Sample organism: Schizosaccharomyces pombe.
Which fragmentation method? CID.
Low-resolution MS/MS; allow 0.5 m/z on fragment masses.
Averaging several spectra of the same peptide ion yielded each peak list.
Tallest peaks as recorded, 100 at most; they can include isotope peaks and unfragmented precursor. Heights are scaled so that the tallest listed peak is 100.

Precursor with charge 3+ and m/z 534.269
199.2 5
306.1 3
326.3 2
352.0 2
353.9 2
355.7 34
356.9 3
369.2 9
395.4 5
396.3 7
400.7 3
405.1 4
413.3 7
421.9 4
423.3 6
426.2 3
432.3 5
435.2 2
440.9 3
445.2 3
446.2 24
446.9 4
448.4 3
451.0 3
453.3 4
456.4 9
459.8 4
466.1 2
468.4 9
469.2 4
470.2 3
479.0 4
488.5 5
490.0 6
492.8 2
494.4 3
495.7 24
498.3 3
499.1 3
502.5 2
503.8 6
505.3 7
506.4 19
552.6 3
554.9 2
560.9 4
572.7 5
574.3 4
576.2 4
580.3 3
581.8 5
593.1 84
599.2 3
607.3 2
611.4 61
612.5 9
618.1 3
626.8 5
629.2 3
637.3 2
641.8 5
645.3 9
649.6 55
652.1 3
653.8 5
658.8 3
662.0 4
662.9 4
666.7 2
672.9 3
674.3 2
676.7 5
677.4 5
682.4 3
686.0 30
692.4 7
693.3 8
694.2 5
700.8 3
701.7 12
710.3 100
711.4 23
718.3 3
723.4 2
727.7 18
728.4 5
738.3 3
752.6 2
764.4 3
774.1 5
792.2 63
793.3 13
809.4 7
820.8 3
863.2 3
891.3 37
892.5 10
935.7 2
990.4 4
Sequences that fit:
1) VVEMADFVVSEFTK | 99%
Mods: none; Molecular formula: C73H113N15O23S; Calculated mass: 1599.7854 Da; Share of listed intensity explained: 47%; From protein: Cys-Gly metallodipeptidase dug1 (dug1, Q9P6I2); Protein positions: 42-55; Protein's organism: Schizosaccharomyces pombe
Fragment assignments:
ion	m/z
y6	710.3
b7	792.2
y5	611.4
b8	891.3
y6^2	355.7
b8^2	446.2
b9^2	495.7
y6 M+1	711.4
b13^2	727.7
b7 M+1	793.3
y12^2	701.7
y5 M+1	612.5
b6	645.3
y7	809.4
b2	199.2
b9	990.4